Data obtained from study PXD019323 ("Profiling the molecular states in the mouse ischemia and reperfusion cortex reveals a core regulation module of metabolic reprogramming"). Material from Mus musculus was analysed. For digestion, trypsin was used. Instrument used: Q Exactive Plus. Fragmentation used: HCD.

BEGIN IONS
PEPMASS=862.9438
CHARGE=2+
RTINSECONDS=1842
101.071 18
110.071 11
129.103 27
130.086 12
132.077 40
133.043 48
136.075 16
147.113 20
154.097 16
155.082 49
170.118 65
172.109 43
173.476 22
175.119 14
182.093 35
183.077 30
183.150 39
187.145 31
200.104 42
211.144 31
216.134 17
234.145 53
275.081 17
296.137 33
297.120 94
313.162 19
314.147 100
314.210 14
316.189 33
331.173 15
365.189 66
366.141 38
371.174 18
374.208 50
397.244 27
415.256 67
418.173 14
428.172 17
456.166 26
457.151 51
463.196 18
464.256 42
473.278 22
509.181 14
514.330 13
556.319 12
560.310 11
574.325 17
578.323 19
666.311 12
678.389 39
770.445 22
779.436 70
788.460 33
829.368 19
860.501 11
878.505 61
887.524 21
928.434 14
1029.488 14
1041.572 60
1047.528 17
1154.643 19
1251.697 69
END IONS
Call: QANC[Carbamidomethyl]PLYVTK[hydroxyisobutyryl]VMSK, probable
Modified residues: carbamidomethylation on C4 and hydroxyisobutyrylation on K10
Molecular formula: C75H125N19O23S2
Mass error: +5.4 ppm
Share of listed intensity explained: 76%
Bonds covered: 12 of 13
Protein's organism: Mus musculus
Peaks accounted for: 101.071 a1 | 129.103 y1-H2O | 130.086 y1-NH3 | 133.043 imm(C(cam)) | 136.075 imm(Y) | 147.113 y1 | 172.109 a2 | 182.093 b2-H2O | 183.077 b2-NH3 | 183.150 internal PL-CO | 200.104 b2 | 211.144 internal PL | 216.134 y2-H2O | 234.145 y2 | 275.081 internal NC[Carbamidomethyl] | 296.137 b3-H2O | 297.120 b3-NH3 | 314.147 b3 | 314.210 internal K[hydroxyisobutyryl]V | 316.189 internal TK[hydroxyisobutyryl] | 365.189 y3 | 371.174 internal C[Carbamidomethyl]PL | 374.208 internal PLY | 397.244 internal VTK[hydroxyisobutyryl]-H2O | 415.256 internal VTK[hydroxyisobutyryl] | 456.166 b4-H2O | 457.151 b4-NH3 | 464.256 y4 | 473.278 internal PLYV | 574.325 internal PLYVT | 578.323 internal YVTK[hydroxyisobutyryl] | 666.311 b6-H2O | 678.389 y5 | 779.436 y6 | 788.460 internal PLYVTK[hydroxyisobutyryl] | 829.368 b7-H2O | 860.501 y7-H2O | 878.505 y7 | 928.434 b8-H2O | 1029.488 b9-H2O | 1041.572 y8 | 1154.643 y9 | 1251.697 y10